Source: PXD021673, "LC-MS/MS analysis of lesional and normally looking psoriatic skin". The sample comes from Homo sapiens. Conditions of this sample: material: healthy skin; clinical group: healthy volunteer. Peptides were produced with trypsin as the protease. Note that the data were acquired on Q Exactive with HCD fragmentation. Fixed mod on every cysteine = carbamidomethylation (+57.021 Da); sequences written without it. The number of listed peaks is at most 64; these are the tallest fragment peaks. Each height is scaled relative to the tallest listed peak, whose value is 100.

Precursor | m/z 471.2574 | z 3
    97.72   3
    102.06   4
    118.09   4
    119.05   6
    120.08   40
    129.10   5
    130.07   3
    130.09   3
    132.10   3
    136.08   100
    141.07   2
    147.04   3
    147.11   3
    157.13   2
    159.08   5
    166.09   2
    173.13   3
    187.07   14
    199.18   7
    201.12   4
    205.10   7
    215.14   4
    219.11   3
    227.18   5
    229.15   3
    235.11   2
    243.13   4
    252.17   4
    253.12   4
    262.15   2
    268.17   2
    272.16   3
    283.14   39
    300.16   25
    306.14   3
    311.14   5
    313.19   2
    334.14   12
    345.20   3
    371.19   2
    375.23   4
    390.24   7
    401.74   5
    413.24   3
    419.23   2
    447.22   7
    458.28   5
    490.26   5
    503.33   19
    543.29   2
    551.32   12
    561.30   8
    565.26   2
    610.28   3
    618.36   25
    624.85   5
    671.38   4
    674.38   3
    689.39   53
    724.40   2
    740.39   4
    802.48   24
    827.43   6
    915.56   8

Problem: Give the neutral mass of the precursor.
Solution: 1410.750 Da, where the mass equals 3 times (m/z − 1.00728).

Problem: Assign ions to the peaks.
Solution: 136.08 -> imm(Y), 689.39 -> y6, 120.08 -> imm(F), 283.14 -> a2, 618.36 -> y5, 300.16 -> int GEL, 802.48 -> y7, 503.33 -> y4, 187.07 -> int GE, 551.32 -> y10 2+, 334.14 -> int FGE, 915.56 -> y8, 199.18 -> int LL-CO, 390.24 -> y3, 205.10 -> int FG, 447.22 -> int FGEL, 624.85 -> y11 2+, 458.28 -> y8 2+, 311.14 -> b2, 401.74 -> y7 2+, 227.18 -> int LL, 159.08 -> int GE-CO, 129.10 -> y1-H2O, 102.06 -> imm(E), 671.38 -> y6-H2O, 201.12 -> int LS, 215.14 -> int EL-CO, 252.17 -> y4 2+, 243.13 -> int EL, 173.13 -> int LS-CO, 147.11 -> y1, 413.24 -> int GELL, 130.09 -> y1-NH3, 610.28 -> b5

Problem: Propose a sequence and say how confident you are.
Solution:
#1 YFGELLADLSRK (0.99)

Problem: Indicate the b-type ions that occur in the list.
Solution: b2 and b5.

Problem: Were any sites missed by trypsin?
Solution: n = 1; after R11.